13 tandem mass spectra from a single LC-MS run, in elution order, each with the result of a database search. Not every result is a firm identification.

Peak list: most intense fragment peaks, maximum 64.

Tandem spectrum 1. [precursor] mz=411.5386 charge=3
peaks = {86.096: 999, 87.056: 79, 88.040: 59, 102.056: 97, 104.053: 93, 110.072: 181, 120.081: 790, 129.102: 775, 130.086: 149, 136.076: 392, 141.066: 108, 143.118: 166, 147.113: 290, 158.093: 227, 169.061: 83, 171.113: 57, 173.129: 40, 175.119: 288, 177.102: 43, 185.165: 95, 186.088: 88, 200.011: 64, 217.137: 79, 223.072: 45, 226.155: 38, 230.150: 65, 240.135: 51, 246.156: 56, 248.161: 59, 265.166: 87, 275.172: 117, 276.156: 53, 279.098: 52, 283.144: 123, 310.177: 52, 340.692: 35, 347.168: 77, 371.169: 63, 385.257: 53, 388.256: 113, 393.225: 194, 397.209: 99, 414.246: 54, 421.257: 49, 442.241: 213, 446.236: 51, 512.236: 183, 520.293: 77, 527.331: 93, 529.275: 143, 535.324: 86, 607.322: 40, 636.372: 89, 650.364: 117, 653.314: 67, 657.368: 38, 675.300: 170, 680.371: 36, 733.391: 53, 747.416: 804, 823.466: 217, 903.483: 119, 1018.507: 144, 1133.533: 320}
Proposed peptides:
- VN[+0.9840]DRGPFVGDR	90%
Elemental formula: C52H81N17O18; Matched intensity: 21%; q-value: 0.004; Source protein: Probable endolytic peptidoglycan transglycosylase RlpA (rlpA, A0A0B7H2L3)
Ions assigned:
  88.040 Imm-D
  120.081 Imm-F
  158.093 y1-NH3
  175.119 y1
  347.168 y3
  446.236 y4
  903.483 y8
  1018.507 y9
  1133.533 y10

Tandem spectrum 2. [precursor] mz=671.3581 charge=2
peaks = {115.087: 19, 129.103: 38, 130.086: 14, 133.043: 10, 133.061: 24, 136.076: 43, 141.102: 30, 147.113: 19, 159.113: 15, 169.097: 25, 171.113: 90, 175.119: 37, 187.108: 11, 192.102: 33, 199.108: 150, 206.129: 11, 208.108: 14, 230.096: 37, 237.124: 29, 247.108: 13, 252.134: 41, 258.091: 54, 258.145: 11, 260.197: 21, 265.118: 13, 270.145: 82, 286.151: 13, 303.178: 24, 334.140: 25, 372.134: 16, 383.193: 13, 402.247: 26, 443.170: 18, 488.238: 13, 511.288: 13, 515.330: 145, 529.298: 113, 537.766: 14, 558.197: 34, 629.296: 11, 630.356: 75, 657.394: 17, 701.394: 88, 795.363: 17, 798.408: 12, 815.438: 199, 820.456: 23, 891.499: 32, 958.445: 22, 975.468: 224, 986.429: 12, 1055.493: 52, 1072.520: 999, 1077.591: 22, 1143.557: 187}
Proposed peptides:
- YTSVAYKPGDLK	90%
Elemental formula: C62H96N14O19; Matched intensity: 13%; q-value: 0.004; Termini: one end was not made by the enzyme
Ions assigned:
  129.103 y1-H2O
  130.086 y1-NH3
  136.076 Imm-Y
  147.113 y1
  237.124 a2
  247.108 b2-H2O
  260.197 y2
  265.118 b2
  334.140 b3-H2O
  511.288 y5-H2O
  529.298 y5
  657.394 y6
  820.456 y7
  891.499 y8
  1077.591 y10

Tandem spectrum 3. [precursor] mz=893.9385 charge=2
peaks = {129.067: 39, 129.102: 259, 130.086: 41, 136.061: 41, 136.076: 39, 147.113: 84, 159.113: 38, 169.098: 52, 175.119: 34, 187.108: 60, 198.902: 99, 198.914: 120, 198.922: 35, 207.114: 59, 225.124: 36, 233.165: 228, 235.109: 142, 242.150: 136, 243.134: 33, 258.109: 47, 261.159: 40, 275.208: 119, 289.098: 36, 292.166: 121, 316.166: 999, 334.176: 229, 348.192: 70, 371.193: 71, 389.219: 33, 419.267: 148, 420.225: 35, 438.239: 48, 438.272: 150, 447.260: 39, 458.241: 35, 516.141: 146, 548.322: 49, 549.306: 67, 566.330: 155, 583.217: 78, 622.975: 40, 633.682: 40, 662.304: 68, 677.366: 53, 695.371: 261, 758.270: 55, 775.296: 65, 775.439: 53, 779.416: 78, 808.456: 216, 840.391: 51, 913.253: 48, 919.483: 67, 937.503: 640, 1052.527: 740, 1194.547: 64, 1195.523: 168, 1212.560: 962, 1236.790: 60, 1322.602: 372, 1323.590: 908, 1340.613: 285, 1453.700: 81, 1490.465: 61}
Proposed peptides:
- VSFIQC[+57.0215]N[+0.9840]EIEQYKK	99%
Elemental formula: C79H123N19O26S; Matched intensity: 87%; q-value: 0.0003; Source protein: Pyridine nucleotide-disulfide oxidoreductase (FUT82_17000, A0A0B7GSM5)
Ions assigned:
  129.102 y1-H2O
  130.086 y1-NH3
  136.076 Imm-Y
  147.113 y1
  159.113 a2
  169.098 b2-H2O
  187.108 b2
  207.114 internal SF-CO
  225.124 internal EI-H2O
  233.165 internal FI-CO
  235.109 internal SF
  242.150 internal IQ
  243.134 internal EI
  258.109 internal EQ
  261.159 internal FI
  275.208 y2
  289.098 internal QC[+57.0215]
  292.166 internal YK
  316.166 b3-H2O
  334.176 b3
  348.192 internal SFI
  371.193 internal IEQ
  389.219 internal FIQ
  419.267 a4
  420.225 internal QYK
  438.272 y3
  447.260 b4
  548.322 y4-H2O
  549.306 y4-NH3
  566.330 y4
  662.304 y10-NH3 2+
  677.366 y5-H2O
  695.371 y5
  808.456 y6
  919.483 y7-H2O
  937.503 y7
  1052.527 y8
  1194.547 y9-H2O
  1195.523 y9-NH3
  1212.560 y9
  1322.602 y10-H2O
  1323.590 y10-NH3
  1340.613 y10
  1453.700 y11

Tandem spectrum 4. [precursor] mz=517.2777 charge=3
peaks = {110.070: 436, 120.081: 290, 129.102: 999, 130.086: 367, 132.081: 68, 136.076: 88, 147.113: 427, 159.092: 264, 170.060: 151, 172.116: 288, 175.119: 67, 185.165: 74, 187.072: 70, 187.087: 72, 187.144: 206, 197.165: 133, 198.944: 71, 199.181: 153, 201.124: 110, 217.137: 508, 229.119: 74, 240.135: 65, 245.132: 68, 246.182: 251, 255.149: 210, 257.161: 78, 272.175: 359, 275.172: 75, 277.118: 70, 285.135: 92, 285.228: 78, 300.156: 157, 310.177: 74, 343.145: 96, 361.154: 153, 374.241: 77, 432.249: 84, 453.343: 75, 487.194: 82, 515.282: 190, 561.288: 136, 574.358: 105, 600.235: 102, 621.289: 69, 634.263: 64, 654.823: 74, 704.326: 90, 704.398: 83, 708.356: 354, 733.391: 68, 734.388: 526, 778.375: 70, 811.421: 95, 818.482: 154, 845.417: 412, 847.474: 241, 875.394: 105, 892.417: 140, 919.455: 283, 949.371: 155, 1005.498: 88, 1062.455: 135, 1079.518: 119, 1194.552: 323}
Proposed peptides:
- KLIDSFHFEGEVK as its M+1 isotope	99%
Elemental formula: C72H109N17O21; Matched intensity: 39%; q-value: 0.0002
Ions assigned:
  110.070 Imm-H
  120.081 Imm-F
  129.102 y1-H2O
  130.086 y1-NH3
  147.113 y1
  246.182 y2
  432.249 y4
  487.194 internal DSFH
  561.288 y5
  704.398 b6
  708.356 y6
  845.417 y7
  1079.518 y9
  1194.552 y10

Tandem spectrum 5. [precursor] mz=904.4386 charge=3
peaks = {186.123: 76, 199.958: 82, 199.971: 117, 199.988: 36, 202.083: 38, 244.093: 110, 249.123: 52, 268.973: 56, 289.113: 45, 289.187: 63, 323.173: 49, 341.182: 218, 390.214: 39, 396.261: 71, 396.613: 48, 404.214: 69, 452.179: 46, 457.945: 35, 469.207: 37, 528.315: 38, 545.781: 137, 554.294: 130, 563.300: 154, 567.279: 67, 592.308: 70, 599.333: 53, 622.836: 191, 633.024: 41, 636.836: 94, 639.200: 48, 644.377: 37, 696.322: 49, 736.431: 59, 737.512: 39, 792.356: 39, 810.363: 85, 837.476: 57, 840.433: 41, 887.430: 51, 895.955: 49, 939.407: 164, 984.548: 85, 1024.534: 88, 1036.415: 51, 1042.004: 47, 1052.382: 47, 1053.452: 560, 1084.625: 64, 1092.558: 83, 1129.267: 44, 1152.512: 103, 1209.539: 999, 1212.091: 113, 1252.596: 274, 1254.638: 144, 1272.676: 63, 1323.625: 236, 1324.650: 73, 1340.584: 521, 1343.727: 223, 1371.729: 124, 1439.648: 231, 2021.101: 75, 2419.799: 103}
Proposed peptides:
- SSNPDKPIK[+57.0215]TFVMGVNENEYDAAK	65%
- SSNPDK[+57.0215]PIKTFVMGVNENEYDAAK	5%
Ions assigned (best match):
  202.083 internal SN
  244.093 internal NE
  249.123 internal TF
  289.113 b3
  289.187 y3
  341.182 internal PDK
  396.261 internal PIK[+57.0215]
  404.214 y4
  554.294 b10-H2O 2+
  563.300 b10 2+
  567.279 y5
  636.836 b11 2+
  644.377 internal PIK[+57.0215]TF
  696.322 y6
  736.431 internal PDKPIK[+57.0215]
  792.356 y7-H2O
  810.363 y7
  939.407 y8
  1024.534 b9
  1036.415 y9-NH3
  1042.004 y18 2+
  1053.452 y9
  1152.512 y10
  1209.539 y11
  1212.091 y21 2+
  1254.638 b11-H2O
  1272.676 b11
  1340.584 y12
  1343.727 a12
  1371.729 b12
  1439.648 y13

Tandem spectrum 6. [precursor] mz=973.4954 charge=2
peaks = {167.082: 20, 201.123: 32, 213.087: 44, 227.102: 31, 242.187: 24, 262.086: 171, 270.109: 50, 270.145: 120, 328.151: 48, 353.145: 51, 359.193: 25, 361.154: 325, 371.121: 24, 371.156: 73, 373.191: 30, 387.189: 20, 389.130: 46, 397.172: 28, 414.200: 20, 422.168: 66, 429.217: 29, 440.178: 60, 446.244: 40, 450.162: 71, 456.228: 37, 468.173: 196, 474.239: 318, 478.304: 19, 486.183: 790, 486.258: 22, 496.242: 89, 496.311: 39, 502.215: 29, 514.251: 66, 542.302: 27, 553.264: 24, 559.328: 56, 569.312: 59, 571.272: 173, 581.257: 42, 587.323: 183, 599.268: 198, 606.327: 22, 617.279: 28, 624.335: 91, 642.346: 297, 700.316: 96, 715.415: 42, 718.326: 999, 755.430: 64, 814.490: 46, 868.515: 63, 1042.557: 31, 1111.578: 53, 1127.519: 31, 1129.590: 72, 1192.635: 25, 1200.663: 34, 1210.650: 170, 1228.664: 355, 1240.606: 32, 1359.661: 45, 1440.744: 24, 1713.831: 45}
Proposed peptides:
- TC[+57.0215]VLLKPETSVPN[+0.9840]GTDIT	98%
Elemental formula: C83H140N20O31S; Matched intensity: 71%; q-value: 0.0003; Source protein: Methionine--tRNA ligase (ygjH, A0A0B7GW21)
Ions assigned:
  213.087 internal PN[+0.9840]
  227.102 internal PE
  242.187 internal LK
  262.086 b2
  270.109 internal PN[+0.9840]G
  328.151 internal PET
  361.154 b3
  371.156 internal PN[+0.9840]GT
  373.191 internal C[+57.0215]VL
  387.189 internal GTDI
  389.130 internal N[+0.9840]GTD
  446.244 a4
  456.228 b4-H2O
  474.239 b4
  486.183 internal PN[+0.9840]GTD
  514.251 internal PETSV
  559.328 a5
  569.312 b5-H2O
  587.323 b5
  599.268 internal PN[+0.9840]GTDI
  606.327 b11-NH3 2+
  700.316 y7-H2O
  715.415 b6
  718.326 y7
  1042.557 b9
  1111.578 b10-H2O
  1129.590 b10
  1200.663 a11
  1210.650 b11-H2O
  1228.664 b11
  1359.661 y13
  1440.744 b13
  1713.831 b16

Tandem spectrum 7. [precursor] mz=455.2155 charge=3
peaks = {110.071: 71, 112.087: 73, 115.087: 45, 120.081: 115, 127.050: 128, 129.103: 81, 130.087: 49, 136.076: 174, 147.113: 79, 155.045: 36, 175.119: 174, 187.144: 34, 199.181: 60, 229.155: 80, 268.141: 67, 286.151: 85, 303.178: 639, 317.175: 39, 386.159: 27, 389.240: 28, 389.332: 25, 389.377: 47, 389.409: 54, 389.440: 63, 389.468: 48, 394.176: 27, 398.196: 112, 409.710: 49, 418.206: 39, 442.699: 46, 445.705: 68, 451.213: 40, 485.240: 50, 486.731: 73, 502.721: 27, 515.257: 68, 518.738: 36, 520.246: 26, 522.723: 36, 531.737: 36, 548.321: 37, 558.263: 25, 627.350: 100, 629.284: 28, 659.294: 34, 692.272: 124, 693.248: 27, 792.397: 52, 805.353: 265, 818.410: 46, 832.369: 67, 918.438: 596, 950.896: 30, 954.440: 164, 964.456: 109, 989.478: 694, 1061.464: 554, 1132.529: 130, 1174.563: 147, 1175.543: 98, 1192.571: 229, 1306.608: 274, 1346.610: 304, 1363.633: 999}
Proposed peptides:
- GNYAYLIIDQR + a calcium ion in place of two protons (+37.947 Da) (site open)	90%
Ions assigned:
  112.087 Imm-R-NH3
  136.076 Imm-Y
  155.045 b2-NH3
  175.119 y1
  286.151 y2-NH3
  303.178 y2
  398.196 y9 3+
  515.257 y8 2+
  1061.464 b9
  1174.563 y9-H2O
  1175.543 y9-NH3
  1192.571 y9
  1306.608 y10
  1363.633 precursor

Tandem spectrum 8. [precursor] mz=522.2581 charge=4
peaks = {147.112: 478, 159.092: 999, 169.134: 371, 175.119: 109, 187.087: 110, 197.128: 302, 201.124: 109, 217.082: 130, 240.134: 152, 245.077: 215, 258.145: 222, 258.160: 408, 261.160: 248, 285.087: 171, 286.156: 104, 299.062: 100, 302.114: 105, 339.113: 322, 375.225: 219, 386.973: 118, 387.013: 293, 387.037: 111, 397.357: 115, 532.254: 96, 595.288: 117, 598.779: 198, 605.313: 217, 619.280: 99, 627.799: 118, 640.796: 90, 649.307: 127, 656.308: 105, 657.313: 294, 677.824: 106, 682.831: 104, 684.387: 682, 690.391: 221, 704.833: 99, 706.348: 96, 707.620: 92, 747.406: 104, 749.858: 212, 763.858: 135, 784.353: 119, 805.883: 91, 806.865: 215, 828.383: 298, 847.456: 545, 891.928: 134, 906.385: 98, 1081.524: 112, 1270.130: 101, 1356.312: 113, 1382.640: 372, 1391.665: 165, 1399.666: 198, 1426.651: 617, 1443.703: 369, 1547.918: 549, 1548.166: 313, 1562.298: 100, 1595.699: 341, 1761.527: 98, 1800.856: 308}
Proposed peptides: unassigned

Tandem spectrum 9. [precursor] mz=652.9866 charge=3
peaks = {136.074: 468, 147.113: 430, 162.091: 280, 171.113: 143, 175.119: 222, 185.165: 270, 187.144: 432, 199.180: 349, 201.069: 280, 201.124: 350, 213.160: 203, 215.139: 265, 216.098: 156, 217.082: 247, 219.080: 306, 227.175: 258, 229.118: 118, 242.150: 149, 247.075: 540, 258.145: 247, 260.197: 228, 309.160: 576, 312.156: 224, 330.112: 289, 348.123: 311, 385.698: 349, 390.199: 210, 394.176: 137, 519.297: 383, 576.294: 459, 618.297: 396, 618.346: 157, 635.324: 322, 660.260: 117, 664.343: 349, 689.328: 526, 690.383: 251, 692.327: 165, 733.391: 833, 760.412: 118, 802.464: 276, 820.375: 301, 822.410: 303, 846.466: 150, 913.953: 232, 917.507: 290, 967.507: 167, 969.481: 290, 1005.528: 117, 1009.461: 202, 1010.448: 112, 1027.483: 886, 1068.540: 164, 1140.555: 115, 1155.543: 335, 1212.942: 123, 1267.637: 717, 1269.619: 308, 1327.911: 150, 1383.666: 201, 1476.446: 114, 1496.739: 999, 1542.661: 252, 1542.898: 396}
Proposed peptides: no peptide assigned

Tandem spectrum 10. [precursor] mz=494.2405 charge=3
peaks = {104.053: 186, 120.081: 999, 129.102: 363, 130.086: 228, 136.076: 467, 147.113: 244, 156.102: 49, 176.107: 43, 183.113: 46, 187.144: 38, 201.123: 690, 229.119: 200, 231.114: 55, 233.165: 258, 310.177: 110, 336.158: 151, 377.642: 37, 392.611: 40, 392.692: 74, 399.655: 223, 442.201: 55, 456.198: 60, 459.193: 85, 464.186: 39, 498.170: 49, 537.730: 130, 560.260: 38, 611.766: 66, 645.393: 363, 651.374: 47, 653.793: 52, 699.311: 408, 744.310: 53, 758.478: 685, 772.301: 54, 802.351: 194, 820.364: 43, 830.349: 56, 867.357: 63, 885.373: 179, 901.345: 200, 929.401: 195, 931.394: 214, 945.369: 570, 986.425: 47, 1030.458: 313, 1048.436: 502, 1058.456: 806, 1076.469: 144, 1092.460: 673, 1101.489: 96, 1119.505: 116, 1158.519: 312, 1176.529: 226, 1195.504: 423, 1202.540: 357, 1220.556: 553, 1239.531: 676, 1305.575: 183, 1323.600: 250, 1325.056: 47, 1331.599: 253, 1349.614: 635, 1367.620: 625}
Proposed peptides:
- LFTAVEMVELYK plus a calcium ion in place of two protons (+37.947 Da), site not determined	90%
Source protein: Enolase (eno, A0AAE6M6D2)
Ions assigned:
  104.053 Imm-M
  120.081 Imm-F
  129.102 y1-H2O
  130.086 y1-NH3
  136.076 Imm-Y
  147.113 y1
  201.123 internal VE-CO
  229.119 internal VE
  233.165 a2
  310.177 y2
  560.260 y9 2+
  651.374 y5
  699.311 b6
  802.351 a7
  830.349 b7
  929.401 b8
  931.394 y7-H2O
  1030.458 y8-H2O
  1058.456 b9
  1101.489 y9-H2O
  1119.505 y9
  1202.540 y10-H2O
  1220.556 y10
  1349.614 y11-H2O
  1367.620 y11

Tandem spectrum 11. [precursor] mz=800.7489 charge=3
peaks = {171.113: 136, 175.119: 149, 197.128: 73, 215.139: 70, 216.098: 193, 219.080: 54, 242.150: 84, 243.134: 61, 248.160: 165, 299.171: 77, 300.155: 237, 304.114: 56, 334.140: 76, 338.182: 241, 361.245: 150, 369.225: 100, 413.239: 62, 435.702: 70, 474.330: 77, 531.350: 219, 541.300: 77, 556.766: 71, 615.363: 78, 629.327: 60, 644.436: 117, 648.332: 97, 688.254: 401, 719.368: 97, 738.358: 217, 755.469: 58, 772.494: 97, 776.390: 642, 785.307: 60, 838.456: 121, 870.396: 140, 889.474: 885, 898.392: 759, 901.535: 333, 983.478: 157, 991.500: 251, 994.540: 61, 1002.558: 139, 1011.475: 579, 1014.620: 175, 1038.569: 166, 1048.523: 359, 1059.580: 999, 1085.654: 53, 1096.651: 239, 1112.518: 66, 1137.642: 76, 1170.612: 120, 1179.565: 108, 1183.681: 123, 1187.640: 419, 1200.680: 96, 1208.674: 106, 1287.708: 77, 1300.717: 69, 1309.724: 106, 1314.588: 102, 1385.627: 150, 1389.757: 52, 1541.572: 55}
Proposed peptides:
- DDERGDPLITSDALEQLGIITK as its M+1 isotope	99%
Elemental formula: C102H171N27O39; Matched intensity: 39%; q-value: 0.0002; Source protein: Phosphoribosylaminoimidazole-succinocarboxamide synthase (purC, A0A0B7GWX3)
Ions assigned:
  248.160 y2
  299.171 internal QLG
  300.155 internal DAL
  304.114 internal TSD
  361.245 y3
  474.330 y4
  531.350 y5
  556.766 b10 2+
  644.436 y6
  688.254 b6
  755.469 y7-NH3
  772.494 y7
  785.307 b7
  870.396 a8
  898.392 b8
  901.535 y8
  983.478 a9
  1011.475 b9
  1014.620 y9
  1085.654 y10
  1112.518 b10
  1200.680 y11
  1287.708 y12
  1314.588 b12
  1385.627 b13

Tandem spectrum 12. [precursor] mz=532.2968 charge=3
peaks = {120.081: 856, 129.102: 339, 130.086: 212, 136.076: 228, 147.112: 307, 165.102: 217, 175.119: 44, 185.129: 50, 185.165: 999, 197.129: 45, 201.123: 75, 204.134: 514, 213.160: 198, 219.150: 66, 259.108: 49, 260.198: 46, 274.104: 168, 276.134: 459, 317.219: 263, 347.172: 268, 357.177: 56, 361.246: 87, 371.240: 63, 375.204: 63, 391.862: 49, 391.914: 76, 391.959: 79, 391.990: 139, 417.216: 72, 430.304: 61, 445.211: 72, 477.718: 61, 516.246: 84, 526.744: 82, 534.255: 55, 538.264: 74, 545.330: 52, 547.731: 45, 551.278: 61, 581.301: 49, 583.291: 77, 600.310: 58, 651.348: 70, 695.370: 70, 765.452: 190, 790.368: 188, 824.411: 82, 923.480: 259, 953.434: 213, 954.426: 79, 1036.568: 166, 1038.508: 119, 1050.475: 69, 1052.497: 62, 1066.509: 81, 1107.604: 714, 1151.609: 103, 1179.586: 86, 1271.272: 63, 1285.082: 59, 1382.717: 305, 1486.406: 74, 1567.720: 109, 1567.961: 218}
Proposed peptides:
- LVFQALVEQDLLGK plus a sodium ion in place of a proton (+21.982 Da), site not determined	90%
Source protein: Glyceraldehyde-3-phosphate dehydrogenase (gap, A0AAE6IUK1)
Ions assigned:
  120.081 Imm-F
  129.102 y1-H2O
  130.086 y1-NH3
  147.112 y1
  185.129 internal AL
  185.165 a2
  204.134 y2
  213.160 b2
  276.134 internal FQ
  317.219 y3
  347.172 internal FQA
  357.177 internal VEQ
  375.204 internal VFQ
  430.304 y4
  695.370 y6
  824.411 y7
  923.480 y8
  1036.568 y9
  1107.604 y10
  1382.717 y12

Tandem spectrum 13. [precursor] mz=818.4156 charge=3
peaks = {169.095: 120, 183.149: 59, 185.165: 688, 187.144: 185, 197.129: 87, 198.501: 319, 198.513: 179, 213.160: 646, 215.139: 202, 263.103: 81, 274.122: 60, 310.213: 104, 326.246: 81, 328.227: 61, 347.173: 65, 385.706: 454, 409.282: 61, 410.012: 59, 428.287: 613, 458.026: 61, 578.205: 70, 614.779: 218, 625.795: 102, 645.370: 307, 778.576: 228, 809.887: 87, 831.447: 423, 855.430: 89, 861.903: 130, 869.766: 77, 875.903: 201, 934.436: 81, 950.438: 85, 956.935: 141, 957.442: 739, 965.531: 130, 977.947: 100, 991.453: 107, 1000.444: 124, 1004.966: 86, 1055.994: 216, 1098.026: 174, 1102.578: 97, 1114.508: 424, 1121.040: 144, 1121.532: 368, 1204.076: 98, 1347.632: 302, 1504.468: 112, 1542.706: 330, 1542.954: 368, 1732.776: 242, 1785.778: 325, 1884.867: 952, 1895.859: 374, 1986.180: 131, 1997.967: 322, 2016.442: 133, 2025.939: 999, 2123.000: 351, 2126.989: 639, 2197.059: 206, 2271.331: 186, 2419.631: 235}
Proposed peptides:
- VLLTIYNSGDNFLSSSYLPALK with a calcium ion in place of two protons (+37.947 Da); the site is not settled	40%
Ions assigned:
  185.165 a2
  213.160 b2
  326.246 b3
  409.282 b4-H2O
  428.287 y4
  875.903 y16 2+
  957.442 y17 2+
  965.531 y9
  1004.966 y18-H2O 2+
  1055.994 y19-NH3 2+
  1114.508 b10
  1121.040 y20 2+
  1121.532 y20 2+ 13C
  1732.776 b16-NH3
  2025.939 b18
  2123.000 b19

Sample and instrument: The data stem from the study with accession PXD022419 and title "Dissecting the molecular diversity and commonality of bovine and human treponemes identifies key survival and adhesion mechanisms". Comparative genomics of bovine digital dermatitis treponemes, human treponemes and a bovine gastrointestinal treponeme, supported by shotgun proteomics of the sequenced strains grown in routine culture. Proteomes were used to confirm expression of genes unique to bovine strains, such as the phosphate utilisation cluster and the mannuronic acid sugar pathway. The digesting enzyme was trypsin. MS used: Q Exactive.